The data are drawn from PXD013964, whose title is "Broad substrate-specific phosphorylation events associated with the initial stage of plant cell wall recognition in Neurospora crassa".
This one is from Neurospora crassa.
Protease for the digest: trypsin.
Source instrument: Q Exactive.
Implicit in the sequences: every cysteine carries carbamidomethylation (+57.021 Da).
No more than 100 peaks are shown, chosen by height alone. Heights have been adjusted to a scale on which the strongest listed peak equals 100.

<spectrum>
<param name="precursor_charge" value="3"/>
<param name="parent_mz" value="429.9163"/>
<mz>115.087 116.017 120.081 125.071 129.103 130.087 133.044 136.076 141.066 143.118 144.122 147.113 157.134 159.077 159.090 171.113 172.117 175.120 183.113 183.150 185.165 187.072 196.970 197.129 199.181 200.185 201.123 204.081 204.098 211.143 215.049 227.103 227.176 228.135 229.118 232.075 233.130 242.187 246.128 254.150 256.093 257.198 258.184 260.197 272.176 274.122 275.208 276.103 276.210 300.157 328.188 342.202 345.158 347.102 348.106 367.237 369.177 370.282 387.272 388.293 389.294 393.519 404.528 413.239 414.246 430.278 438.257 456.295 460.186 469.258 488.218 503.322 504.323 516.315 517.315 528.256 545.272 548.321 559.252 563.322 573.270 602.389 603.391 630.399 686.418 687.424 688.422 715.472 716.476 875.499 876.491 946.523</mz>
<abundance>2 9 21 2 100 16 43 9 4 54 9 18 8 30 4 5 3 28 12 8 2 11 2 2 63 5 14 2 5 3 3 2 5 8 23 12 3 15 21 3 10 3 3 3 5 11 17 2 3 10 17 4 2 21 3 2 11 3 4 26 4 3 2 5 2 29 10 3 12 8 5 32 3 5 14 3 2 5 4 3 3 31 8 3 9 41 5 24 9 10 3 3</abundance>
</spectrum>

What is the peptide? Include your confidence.
* LLDACLVDLKK (high)

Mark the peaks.
129.10 = y1-H2O, 199.18 = a2, 133.04 = immonium C(cam), 503.32 = y4, 602.39 = y5, 388.29 = y3, 715.47 = y6, 347.10 = int(DAC), 147.11 = y1, 328.19 = int(LVD), 275.21 = y2, 130.09 = y1-NH3, 460.19 = int(LDAC), 300.16 = int(LDA), 438.26 = y7++, 875.50 = y7, 716.48 = y6 isotope, 603.39 = y5 isotope, 413.24 = b4, 488.22 = int(CLVD), 227.18 = b2, 200.19 = a2 isotope, 342.20 = b3, 389.29 = y3 isotope, 257.20 = y2-H2O, 348.11 = int(DAC) isotope, 370.28 = y3-H2O, 573.27 = b5, 276.21 = y2 isotope, 258.18 = y2-NH3, 504.32 = y4 isotope, 545.27 = a5, 345.16 = int(ACL), 414.25 = b4 isotope

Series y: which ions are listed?
y1, y2, y3, y4, y5, y6 and y7.

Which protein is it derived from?
Malate dehydrogenase (tca-15, Q7S1D6), residues 311 to 321.

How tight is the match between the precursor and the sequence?
The theoretical value, m/z 429.9162, yields a relative error of +0.2 ppm.